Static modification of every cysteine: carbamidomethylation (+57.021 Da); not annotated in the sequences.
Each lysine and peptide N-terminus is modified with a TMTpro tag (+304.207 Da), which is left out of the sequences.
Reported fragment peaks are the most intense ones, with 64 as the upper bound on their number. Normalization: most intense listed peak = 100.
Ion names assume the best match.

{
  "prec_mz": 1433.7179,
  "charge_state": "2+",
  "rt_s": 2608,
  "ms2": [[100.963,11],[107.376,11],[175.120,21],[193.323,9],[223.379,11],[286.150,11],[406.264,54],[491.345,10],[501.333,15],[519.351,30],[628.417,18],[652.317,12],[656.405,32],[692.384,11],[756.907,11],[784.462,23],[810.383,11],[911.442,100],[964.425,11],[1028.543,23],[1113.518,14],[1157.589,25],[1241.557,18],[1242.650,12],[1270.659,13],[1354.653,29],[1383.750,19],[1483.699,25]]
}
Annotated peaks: 175.120 is y1 | 286.150 is y2-NH3 | 406.264 is b1 | 491.345 is a2 | 501.333 is b2-H2O | 519.351 is b2 | 628.417 is a3 | 652.317 is y4 | 656.405 is b3 | 756.907 is b10 2+ | 784.462 is b4 | 810.383 is y6 | 911.442 is y7 | 1028.543 is b6 | 1113.518 is y9 | 1157.589 is b7 | 1241.557 is y10 | 1270.659 is b8 | 1354.653 is y11 | 1383.750 is b9 | 1483.699 is y12
Candidate peptides: {"TIHQEDELIEIQSDTGTWYQR": "confident, 99%"}
Modified residues: only the fixed ones
Molecular formula: C119[13C]7H193N31[15N]2O43
Theoretical neutral mass: 2865.4106 Da
Error: +3.7 ppm
Bonds covered: 15 of 20
Protein's organism: Mus musculus
Measured neutral mass: 2865.421 Da
Residues the ladder does not order: E5-D6, S13-D14, G16-T17, W18-Q20

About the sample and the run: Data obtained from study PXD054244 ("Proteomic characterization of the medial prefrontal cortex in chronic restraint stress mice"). Species of origin: Mus musculus. Experimental condition: material: medial prefrontal cortex. The protein sample was treated with trypsin for digestion. The instrument used was Orbitrap Fusion Lumos.